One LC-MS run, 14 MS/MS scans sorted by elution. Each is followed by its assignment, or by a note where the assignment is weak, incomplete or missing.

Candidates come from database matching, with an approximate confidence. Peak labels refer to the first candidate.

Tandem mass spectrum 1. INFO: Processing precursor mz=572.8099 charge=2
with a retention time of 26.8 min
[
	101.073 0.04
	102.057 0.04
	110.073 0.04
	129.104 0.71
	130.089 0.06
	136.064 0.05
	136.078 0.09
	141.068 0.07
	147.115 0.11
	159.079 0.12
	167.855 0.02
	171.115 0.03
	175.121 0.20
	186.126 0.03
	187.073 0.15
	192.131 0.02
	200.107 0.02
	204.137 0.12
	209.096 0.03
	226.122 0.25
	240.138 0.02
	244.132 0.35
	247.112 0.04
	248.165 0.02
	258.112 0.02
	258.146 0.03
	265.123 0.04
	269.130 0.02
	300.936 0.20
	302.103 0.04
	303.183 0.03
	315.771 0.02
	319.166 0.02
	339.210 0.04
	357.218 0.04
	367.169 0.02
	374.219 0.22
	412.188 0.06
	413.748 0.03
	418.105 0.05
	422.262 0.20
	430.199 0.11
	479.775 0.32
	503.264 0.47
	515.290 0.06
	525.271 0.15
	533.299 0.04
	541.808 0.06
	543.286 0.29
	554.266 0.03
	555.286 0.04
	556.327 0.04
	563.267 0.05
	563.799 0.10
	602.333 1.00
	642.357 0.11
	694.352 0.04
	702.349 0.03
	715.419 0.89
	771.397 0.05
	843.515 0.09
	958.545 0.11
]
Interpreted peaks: 101.073 imm(Q), 102.057 imm(E), 159.079 a(2), 175.121 y(1), 187.073 b(2), 200.107 internal-AQ, 244.132 internal-DK, 302.103 b(3), 303.183 y(2), 357.218 internal-DKL, 374.219 y(3), 412.188 b(4)-H2O, 413.748 y(7)-NH3 2+, 422.262 y(7) 2+, 430.199 b(4), 479.775 y(8) 2+, 503.264 y(4), 515.290 a(5), 525.271 b(5)-H2O, 543.286 b(5), 563.799 precursor-H2O 2+, 602.333 y(5), 642.357 b(6), 715.419 y(6), 771.397 b(7), 843.515 y(7), 958.545 y(8)
Peptide matches:
1. GEDKLVEAQR, very high, 99%

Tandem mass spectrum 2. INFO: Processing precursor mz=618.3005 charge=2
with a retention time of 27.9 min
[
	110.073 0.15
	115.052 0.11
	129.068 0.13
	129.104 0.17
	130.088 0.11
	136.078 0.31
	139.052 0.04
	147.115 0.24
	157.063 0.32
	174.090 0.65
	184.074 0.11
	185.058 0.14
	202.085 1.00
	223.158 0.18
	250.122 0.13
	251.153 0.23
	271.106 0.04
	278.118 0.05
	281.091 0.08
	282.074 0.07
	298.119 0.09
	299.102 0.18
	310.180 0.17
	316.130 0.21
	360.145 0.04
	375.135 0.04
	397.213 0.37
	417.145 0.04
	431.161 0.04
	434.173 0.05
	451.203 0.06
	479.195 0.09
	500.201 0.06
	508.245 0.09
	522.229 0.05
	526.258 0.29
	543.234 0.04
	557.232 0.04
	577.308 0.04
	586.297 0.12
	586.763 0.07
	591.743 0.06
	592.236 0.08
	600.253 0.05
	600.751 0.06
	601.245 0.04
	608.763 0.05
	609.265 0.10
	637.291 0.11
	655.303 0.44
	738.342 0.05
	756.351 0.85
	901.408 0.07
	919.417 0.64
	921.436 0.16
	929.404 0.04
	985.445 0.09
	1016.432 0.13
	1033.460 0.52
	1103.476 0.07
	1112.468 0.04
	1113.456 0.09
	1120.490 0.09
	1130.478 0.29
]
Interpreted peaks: 110.073 imm(H), 130.088 y(1)-NH3, 147.115 y(1), 223.158 a(2), 251.153 b(2), 921.436 y(9)-CH4SO, 985.445 y(9)
Peptide matches:
1. HLTTDM[Oxidation]AATMK, very low, 35%
2. HLTTDMAATM[Oxidation]K, very low, 20%
Too few site-determining ions to place the modification firmly.

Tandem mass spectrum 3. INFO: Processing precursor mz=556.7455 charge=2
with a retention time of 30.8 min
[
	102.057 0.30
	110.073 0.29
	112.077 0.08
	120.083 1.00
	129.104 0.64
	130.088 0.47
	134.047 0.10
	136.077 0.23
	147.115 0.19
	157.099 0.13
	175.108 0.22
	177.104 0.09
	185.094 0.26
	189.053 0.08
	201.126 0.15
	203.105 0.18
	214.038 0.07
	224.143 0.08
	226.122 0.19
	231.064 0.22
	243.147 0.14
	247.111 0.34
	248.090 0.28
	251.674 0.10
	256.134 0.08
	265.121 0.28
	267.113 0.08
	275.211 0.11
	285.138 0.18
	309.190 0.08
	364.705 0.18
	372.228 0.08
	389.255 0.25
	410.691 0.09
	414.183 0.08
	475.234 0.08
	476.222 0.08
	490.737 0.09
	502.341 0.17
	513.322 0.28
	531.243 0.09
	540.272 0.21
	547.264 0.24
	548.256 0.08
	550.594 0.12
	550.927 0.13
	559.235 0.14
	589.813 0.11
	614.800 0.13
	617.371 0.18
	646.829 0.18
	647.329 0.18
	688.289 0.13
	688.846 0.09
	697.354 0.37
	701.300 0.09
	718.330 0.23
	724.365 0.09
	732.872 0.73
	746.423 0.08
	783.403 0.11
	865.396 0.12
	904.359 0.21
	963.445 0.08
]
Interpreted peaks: 120.083 imm(F), 134.047 y(1), 231.064 y(2)-NH3, 248.090 y(2), 476.222 b(4), 547.264 b(5), 701.300 b(7)-NH3, 718.330 b(7), 865.396 b(8)
Peptide matches:
1. KMTDANGFND, very high, 99%

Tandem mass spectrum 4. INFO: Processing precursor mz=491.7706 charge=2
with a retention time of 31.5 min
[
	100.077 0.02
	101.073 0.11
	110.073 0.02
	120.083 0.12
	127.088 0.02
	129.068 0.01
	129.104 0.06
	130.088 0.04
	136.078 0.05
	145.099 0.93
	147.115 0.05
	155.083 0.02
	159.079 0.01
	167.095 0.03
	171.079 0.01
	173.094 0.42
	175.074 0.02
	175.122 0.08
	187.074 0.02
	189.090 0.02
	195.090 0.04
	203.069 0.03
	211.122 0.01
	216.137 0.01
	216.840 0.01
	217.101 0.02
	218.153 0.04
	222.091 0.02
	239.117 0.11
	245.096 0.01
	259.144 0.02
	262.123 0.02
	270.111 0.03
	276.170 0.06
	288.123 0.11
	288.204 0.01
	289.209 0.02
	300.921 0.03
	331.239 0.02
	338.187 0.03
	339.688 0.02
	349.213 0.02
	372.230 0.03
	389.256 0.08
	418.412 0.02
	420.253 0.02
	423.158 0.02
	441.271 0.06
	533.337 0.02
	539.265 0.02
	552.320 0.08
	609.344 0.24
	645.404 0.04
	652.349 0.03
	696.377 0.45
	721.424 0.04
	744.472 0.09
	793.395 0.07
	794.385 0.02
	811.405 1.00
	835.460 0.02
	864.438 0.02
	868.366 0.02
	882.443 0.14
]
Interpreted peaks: 120.083 imm(F), 129.104 y(1)-H2O, 130.088 y(1)-NH3, 147.115 y(1), 245.096 b(2)-NH3, 262.123 b(2), 349.213 y(3), 420.253 y(4), 533.337 y(5), 721.424 y(7), 835.460 y(8)
Peptide matches:
1. FNSTIATTK, high, 90%

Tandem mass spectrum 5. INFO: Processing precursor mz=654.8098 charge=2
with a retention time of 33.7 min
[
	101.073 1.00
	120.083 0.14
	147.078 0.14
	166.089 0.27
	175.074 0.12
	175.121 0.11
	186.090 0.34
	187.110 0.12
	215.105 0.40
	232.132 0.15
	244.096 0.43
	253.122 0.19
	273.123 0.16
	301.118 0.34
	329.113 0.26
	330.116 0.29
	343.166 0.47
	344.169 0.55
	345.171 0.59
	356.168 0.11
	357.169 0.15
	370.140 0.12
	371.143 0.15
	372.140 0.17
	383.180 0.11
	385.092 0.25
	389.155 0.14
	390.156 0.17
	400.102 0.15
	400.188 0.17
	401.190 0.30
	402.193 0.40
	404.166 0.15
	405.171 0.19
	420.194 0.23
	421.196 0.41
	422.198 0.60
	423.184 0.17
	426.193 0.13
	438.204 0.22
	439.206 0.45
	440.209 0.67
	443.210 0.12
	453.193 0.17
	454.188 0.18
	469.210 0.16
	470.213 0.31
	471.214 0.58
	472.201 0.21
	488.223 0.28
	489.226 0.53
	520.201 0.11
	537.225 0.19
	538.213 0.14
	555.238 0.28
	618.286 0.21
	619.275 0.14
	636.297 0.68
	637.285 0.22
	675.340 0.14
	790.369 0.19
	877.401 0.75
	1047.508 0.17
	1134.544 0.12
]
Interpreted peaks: 147.078 a(2), 175.074 b(2), 175.121 y(1), 244.096 b(3)-H2O, 301.118 b(4)-H2O, 439.206 y(7) 2+, 675.340 y(5), 790.369 y(6), 877.401 y(7), 1047.508 y(9), 1134.544 y(10)
Peptide matches:
1. SSSGLSDEEIER, very high, 99%

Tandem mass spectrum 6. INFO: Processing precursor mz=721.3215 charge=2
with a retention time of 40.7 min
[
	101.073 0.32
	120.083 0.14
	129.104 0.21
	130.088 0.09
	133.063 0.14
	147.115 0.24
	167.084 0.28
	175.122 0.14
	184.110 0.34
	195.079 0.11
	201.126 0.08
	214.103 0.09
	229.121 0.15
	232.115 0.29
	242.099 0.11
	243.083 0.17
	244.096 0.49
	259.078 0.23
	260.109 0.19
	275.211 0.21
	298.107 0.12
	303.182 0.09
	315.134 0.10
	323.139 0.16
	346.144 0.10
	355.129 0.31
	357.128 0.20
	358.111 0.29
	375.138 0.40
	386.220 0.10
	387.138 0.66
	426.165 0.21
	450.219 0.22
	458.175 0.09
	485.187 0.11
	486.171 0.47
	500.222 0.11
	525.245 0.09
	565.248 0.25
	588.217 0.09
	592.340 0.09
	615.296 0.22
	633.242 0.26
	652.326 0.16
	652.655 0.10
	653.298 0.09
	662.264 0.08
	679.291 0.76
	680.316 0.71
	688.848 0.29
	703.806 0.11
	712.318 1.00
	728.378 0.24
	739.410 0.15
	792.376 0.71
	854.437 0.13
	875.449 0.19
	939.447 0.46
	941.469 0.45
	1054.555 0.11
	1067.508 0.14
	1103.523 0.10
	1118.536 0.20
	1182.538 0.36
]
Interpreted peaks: 101.073 a(1), 120.083 imm(F), 175.122 y(1), 232.115 a(2), 242.099 b(2)-H2O, 243.083 b(2)-NH3, 244.096 internal-DQ, 260.109 b(2), 303.182 y(2), 357.128 b(3)-H2O, 358.111 b(3)-NH3, 375.138 b(3), 386.220 y(3)-CH4SO, 450.219 y(3), 485.187 b(4)-H2O, 486.171 b(4)-NH3, 565.248 y(4), 615.296 y(5)-CH4SO, 633.242 b(5)-NH3, 662.264 y(5)-NH3, 679.291 y(5), 712.318 precursor-H2O 2+, 728.378 y(6)-CH4SO, 792.376 y(6), 875.449 y(7)-CH4SO, 939.447 y(7), 1067.508 y(8), 1118.536 y(9)-CH4SO, 1182.538 y(9)
Peptide matches:
1. QMDQFLNDM[Oxidation]QR, very high, 99%
Further peaks fit a co-eluting peptide: QMQLSDFTTDKK/2 at m/z 721.36, with 147.115 y(1), 275.211 y(2), 592.340 y(5), 739.410 y(6), 854.437 y(7), 941.469 y(8), 1054.555 y(9)

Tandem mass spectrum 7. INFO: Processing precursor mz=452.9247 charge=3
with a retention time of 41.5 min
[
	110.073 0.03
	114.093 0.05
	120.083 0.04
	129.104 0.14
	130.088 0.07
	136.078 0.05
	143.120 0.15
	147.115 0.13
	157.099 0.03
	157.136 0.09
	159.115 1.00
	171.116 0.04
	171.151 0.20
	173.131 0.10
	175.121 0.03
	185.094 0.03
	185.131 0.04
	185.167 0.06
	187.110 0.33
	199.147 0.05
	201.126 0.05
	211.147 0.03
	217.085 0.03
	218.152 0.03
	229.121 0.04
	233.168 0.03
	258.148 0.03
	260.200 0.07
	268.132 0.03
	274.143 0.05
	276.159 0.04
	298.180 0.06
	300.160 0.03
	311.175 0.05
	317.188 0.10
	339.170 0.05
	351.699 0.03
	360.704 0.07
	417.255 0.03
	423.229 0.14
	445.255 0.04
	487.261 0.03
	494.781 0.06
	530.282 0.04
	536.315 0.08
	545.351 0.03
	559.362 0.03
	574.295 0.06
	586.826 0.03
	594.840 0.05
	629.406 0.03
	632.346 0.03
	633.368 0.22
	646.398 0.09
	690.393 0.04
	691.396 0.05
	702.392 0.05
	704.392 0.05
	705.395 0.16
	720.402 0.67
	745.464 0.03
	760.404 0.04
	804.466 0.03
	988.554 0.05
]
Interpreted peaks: 157.136 a(2), 175.121 y(1), 185.131 b(2), 530.282 y(9) 2+, 586.826 y(10) 2+, 632.346 y(5), 760.404 y(6)
Peptide matches:
1. ALIDAIQAEKER, high, 90%
Further peaks fit a co-eluting peptide: SVSPLFEK/2 at m/z 453.76, with 147.115 y(1), 187.110 b(2), 274.143 b(3), 276.159 y(2), 423.229 y(3), 536.315 y(4), 633.368 y(5), 720.402 y(6)

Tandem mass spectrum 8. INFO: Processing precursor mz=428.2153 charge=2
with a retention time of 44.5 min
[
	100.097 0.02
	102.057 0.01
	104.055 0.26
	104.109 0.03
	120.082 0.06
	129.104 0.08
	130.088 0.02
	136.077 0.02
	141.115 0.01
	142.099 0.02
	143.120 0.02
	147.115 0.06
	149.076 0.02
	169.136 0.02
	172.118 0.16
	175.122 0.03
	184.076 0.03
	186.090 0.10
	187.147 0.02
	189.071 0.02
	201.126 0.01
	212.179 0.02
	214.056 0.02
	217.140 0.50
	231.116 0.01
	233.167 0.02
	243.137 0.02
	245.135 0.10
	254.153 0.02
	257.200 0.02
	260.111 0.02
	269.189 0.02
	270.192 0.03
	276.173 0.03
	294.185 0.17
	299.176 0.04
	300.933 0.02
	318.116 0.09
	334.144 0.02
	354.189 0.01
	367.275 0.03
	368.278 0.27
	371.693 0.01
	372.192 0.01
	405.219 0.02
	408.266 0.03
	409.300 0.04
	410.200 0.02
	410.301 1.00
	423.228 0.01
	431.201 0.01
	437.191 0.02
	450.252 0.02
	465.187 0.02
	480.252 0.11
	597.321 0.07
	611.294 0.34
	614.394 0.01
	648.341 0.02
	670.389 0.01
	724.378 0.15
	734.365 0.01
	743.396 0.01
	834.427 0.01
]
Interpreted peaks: 102.057 imm(E), 104.055 imm(M), 120.082 imm(F), 129.104 y(1)-H2O, 130.088 y(1)-NH3, 147.115 y(1), 189.071 internal-MG, 217.140 a(2), 245.135 b(2), 276.173 y(2)-H2O, 294.185 y(2), 318.116 internal-MGE, 334.144 internal-GEF, 405.219 y(3)-H2O, 423.228 y(3), 431.201 internal-LMGE, 465.187 internal-MGEF, 480.252 y(4), 611.294 y(5), 724.378 y(6)
Peptide matches:
1. MLMGEFK, very high, 99%

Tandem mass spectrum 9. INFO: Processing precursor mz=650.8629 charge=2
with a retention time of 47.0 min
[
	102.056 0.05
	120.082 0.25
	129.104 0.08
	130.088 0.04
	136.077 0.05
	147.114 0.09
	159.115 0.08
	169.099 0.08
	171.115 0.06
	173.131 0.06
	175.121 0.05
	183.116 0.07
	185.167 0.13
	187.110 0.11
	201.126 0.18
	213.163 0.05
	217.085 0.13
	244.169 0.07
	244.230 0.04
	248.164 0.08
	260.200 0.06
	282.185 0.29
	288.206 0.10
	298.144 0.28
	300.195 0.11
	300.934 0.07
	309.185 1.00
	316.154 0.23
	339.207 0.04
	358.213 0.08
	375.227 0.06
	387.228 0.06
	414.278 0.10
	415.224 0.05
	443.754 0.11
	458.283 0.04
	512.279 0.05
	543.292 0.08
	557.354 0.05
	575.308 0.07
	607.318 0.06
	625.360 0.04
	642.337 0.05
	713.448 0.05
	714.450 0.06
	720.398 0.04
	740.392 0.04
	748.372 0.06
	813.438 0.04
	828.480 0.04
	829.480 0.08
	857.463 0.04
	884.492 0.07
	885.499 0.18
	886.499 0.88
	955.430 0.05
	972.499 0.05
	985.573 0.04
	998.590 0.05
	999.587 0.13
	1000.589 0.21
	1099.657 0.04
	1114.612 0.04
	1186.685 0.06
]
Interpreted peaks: 102.056 imm(E), 129.104 y(1)-H2O, 130.088 y(1)-NH3, 147.114 y(1), 159.115 a(2), 169.099 b(2)-H2O, 187.110 b(2), 298.144 b(3)-H2O, 316.154 b(3), 375.227 y(3), 387.228 a(4), 415.224 b(4), 443.754 y(8) 2+, 512.279 b(5), 575.308 y(5), 625.360 internal-PTIAEI, 886.499 y(8), 985.573 y(9), 1114.612 y(10)
Peptide matches:
1. VSEVPTIAEIDK, very high, 99%

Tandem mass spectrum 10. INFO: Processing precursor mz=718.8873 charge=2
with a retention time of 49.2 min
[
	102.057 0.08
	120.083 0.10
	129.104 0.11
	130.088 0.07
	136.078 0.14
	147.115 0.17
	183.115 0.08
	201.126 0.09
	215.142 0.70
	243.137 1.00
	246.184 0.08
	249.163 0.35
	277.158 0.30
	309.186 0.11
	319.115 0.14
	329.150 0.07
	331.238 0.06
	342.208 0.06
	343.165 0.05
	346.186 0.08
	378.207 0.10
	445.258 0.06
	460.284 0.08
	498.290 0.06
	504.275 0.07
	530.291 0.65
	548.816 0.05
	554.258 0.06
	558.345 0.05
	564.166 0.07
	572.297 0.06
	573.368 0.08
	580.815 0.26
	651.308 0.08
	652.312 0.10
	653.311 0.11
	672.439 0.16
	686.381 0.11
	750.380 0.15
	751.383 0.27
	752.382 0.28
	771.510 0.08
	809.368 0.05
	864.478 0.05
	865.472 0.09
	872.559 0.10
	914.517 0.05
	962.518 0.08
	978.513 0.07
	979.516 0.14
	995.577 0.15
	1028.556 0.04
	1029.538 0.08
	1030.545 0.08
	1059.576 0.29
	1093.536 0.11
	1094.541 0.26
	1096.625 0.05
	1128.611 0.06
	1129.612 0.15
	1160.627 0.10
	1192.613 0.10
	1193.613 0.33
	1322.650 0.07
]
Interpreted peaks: 136.078 imm(Y), 249.163 a(2), 277.158 b(2), 343.165 internal-TPGS, 346.186 y(3), 378.207 b(3), 445.258 y(4), 498.290 y(10)-CH4SO 2+, 530.291 y(10) 2+, 548.816 y(11)-CH4SO 2+, 558.345 y(5), 572.297 y(11)-NH3 2+, 580.815 y(11) 2+, 962.518 y(9), 995.577 y(10)-CH4SO, 1059.576 y(10), 1096.625 y(11)-CH4SO, 1160.627 y(11)
Peptide matches:
1. YITPGSLM[Oxidation]IVGNR, high, 90%
Further peaks fit a co-eluting peptide: IEVDNIVM[Oxidation]EEVK/2 at m/z 717.37, with 147.115 y(1), 243.137 b(2), 246.184 y(2), 342.208 b(3), 504.275 y(4), 651.308 y(5), 750.380 y(6)

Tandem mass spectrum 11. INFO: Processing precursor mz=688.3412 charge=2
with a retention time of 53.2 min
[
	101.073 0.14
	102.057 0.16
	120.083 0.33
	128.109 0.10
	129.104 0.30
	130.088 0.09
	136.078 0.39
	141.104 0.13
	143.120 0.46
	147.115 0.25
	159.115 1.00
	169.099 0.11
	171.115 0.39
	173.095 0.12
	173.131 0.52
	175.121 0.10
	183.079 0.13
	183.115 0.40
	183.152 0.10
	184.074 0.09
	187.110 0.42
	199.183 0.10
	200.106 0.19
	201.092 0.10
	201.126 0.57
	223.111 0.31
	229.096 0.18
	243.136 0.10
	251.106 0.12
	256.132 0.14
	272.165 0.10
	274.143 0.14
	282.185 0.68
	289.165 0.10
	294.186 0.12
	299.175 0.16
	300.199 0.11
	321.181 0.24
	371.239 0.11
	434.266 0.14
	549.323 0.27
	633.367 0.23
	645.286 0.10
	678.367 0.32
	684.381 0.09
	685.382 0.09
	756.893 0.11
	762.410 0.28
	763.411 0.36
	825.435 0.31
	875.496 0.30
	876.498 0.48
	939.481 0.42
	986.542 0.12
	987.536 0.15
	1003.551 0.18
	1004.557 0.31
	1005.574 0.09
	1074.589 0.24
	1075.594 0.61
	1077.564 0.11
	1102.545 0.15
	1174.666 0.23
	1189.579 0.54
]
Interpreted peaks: 102.057 imm(E), 120.083 imm(F), 136.078 imm(Y), 159.115 a(2), 169.099 b(2)-H2O, 175.121 y(1), 187.110 b(2), 256.132 b(3)-H2O, 274.143 b(3), 289.165 y(2), 549.323 y(4), 678.367 y(5), 825.435 y(6), 939.481 y(7), 1102.545 y(8), 1189.579 y(9)
Peptide matches:
1. SVSYNFEFLNR, high, 90%
Further peaks fit a co-eluting peptide: VTVAQLEAQLSSK/2 at m/z 687.39, with 147.115 y(1), 201.126 b(2), 321.181 y(3), 434.266 y(4), 633.367 y(6), 762.410 y(7), 875.496 y(8), 1003.551 y(9), 1074.589 y(10)

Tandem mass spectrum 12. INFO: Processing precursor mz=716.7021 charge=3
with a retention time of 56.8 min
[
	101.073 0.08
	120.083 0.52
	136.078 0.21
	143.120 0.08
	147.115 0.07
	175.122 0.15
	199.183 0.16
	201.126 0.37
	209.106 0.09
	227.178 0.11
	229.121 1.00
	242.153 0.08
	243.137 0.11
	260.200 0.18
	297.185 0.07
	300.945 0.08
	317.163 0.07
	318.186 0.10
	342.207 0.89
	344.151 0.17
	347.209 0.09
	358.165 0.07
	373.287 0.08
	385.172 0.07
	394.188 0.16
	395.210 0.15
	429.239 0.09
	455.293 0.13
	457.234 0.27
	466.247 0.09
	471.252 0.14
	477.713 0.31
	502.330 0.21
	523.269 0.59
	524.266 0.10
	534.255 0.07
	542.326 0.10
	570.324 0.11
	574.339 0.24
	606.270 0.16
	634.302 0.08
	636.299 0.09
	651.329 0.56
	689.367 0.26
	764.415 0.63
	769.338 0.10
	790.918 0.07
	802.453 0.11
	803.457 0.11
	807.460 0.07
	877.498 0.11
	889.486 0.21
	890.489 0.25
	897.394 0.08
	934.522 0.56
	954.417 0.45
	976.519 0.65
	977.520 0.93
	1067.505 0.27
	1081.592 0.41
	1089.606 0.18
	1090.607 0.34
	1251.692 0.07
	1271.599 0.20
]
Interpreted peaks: 101.073 imm(Q), 120.083 imm(F), 136.078 imm(Y), 175.122 y(1), 199.183 internal-II-CO, 209.106 b(2), 227.178 internal-II, 242.153 internal-IQ, 318.186 internal-GLF, 385.172 b(7) 2+, 394.188 b(4), 395.210 y(3), 466.247 y(4), 477.713 b(9) 2+, 523.269 y(5), 534.255 b(10) 2+, 606.270 b(6), 634.302 y(6)-NH3, 636.299 b(12) 2+, 651.329 y(6), 764.415 y(7), 769.338 b(7), 877.498 y(8), 897.394 b(8), 934.522 y(9), 954.417 b(9), 1067.505 b(10), 1081.592 y(10), 1251.692 y(12), 1271.599 b(12)
Peptide matches:
1. AHANPDYQGLFGIIQGAGYR, very high, 99%

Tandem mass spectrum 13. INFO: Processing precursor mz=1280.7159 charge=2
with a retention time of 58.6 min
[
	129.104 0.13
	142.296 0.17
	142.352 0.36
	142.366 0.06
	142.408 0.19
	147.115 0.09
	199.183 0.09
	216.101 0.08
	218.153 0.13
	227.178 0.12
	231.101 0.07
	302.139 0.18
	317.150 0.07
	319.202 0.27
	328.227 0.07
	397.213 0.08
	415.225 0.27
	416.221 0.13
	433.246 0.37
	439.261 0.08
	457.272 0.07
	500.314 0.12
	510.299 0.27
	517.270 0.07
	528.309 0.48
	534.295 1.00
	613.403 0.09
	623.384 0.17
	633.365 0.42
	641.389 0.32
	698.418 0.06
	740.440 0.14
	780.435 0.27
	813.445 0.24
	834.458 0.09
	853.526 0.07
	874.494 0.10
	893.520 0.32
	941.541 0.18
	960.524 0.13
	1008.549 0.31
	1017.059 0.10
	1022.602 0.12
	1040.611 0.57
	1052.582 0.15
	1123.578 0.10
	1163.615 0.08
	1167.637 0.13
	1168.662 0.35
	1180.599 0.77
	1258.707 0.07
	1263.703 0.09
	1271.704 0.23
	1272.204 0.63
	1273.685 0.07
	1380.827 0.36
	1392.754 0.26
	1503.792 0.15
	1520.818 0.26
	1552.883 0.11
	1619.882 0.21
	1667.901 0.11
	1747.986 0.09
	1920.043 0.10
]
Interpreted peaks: 129.104 y(1)-H2O, 147.115 y(1), 199.183 a(2), 216.101 internal-TN, 218.153 y(2), 227.178 b(2), 231.101 internal-TE, 302.139 internal-TEA, 317.150 internal-TNT, 319.202 y(3), 328.227 b(3), 415.225 internal-LTEA, 416.221 y(4)-NH3, 433.246 y(4), 439.261 b(4)-H2O, 457.272 b(4), 500.314 a(5), 510.299 b(5)-H2O, 517.270 y(5)-NH3, 528.309 b(5), 534.295 y(5), 613.403 a(6), 623.384 b(6)-H2O, 633.365 y(6), 641.389 b(6), 698.418 b(7), 780.435 y(7), 813.445 b(8), 834.458 b(16) 2+, 874.494 y(16) 2+, 893.520 y(8), 941.541 b(9), 960.524 y(18) 2+, 1008.549 y(9), 1017.059 y(19) 2+, 1022.602 b(10)-H2O, 1040.611 b(10), 1052.582 y(20) 2+, 1123.578 y(10), 1167.637 y(22) 2+, 1168.662 b(11), 1180.599 y(11), 1271.704 precursor-H2O 2+, 1272.204 precursor-NH3 2+, 1380.827 b(13), 1392.754 y(13), 1503.792 y(14)-NH3, 1520.818 y(14), 1552.883 b(15), 1619.882 y(15), 1667.901 b(16), 1747.986 y(16), 1920.043 y(18)
Peptide matches:
1. LLTEALGDKVQLVGDDLFVTNTAK, very high, 99%

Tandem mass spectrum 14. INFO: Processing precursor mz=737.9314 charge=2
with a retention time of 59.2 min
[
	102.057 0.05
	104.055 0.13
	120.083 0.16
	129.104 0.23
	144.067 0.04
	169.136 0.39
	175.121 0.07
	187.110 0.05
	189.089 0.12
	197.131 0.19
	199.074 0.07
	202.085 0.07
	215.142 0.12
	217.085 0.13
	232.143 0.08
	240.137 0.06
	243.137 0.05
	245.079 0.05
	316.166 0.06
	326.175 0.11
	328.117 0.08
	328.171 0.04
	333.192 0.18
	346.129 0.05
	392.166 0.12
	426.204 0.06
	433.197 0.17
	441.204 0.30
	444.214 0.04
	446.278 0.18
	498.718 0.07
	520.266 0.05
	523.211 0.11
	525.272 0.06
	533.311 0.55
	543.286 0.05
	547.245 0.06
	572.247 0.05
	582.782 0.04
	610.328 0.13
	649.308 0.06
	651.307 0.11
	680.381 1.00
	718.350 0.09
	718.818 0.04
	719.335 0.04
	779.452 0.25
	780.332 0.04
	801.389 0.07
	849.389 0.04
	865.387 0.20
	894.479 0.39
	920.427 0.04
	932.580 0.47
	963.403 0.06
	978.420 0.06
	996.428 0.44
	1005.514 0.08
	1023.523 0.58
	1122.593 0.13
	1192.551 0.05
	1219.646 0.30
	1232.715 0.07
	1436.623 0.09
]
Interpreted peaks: 102.057 a(1), 120.083 imm(F), 175.121 y(1), 215.142 a(2), 243.137 b(2), 426.204 b(4)-H2O, 444.214 b(4), 525.272 b(5)-H2O, 543.286 b(5), 1232.715 y(11)
Peptide matches:
1. EISNVPILFISSR, high, 90%

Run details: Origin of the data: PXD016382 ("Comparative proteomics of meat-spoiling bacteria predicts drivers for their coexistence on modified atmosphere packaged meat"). Recorded for this sample: material: bacterial cells; medium: meat simulation medium; time: exponential growth phase. Enzymatic digestion was performed using trypsin. Spectra were acquired by HCD fragmentation; the instrument was Q Exactive HF-X.